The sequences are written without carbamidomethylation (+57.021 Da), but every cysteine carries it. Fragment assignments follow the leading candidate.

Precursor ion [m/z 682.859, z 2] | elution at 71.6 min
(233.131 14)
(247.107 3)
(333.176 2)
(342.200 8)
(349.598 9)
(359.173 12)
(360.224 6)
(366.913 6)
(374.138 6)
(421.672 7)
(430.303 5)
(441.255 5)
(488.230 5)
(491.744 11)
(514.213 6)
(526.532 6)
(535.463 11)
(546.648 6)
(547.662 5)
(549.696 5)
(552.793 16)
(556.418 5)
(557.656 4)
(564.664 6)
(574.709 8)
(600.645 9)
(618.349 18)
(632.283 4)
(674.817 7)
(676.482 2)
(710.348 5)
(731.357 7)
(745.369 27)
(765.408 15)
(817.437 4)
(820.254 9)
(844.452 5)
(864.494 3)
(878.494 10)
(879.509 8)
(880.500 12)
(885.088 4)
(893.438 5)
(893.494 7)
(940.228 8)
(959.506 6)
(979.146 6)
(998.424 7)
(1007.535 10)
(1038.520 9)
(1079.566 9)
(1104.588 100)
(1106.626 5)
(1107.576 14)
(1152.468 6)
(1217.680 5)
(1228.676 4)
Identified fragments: 233.131 a2; 342.200 int. ELV; 360.224 y3; 552.793 y9(2+); 745.369 b6-18; 765.408 y6; 878.494 y7; 1007.535 y8; 1104.588 y9; 1217.680 y10
Peptide candidates:
  M(ox)LPELYELVNK, 99%
Modifications: oxidation on M1
Molecular formula: C62H101N13O19S
Theoretical neutral mass: 1363.7057 Da
Matched intensity: 40%

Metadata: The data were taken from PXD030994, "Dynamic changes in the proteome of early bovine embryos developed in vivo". The sample material stems from Bos taurus. Experimental condition: strain: Holstein (donor dams); material: pooled embryos; setting: developed in vivo; time: blastocyst. Enzymatic digestion was performed using trypsin. MS instrument: timsTOF Pro.